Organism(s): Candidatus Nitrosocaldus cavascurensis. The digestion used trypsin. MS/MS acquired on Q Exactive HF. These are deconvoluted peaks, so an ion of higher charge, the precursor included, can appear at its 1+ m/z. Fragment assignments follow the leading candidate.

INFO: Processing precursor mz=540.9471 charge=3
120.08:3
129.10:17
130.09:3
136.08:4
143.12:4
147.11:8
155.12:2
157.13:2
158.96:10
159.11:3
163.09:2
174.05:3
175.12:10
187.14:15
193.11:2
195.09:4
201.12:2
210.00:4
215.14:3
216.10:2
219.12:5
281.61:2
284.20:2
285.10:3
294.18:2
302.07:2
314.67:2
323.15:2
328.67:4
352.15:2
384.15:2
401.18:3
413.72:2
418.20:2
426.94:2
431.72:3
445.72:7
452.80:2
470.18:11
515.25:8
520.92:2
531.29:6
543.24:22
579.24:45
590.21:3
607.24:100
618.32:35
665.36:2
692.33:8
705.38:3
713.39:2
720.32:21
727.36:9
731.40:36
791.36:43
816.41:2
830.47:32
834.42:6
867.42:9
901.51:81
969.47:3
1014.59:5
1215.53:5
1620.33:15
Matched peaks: y1 +R = 175.12; y3 +NE = 418.20; y4 +L = 531.29; y5 +S = 618.32; y6 +L = 731.40; y7 +V = 830.47; y8 +A = 901.51; y9 +I = 1014.59; b2 +HM[Oxidation] = 285.10; b4 +AN = 470.18; b5 +H = 607.24; b6 +I = 720.32; b7 +A = 791.36; b8(2+) +V = 445.72; y3-NH3 = 401.18; y6-H2O = 713.39; b5-CH4SO = 543.24; b5-NH3 = 590.21; b6-NH3(2+) = 352.15; b7-CH4SO = 727.36; a5 = 579.24; a6 = 692.33; internal LS = 201.12; internal IAV = 284.20; internal ANH = 323.15
Proposed sequence: HM[Oxidation]ANHIAVLSLNER (99%)
Elemental formula: C68H113N23O21S | Error: -0.5 ppm | Bonds covered: 10 of 13 | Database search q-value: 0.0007 | Taxon: Candidatus Nitrosocaldus | Residues whose order the peaks leave open: H1-M2, A3-N4, N12-E13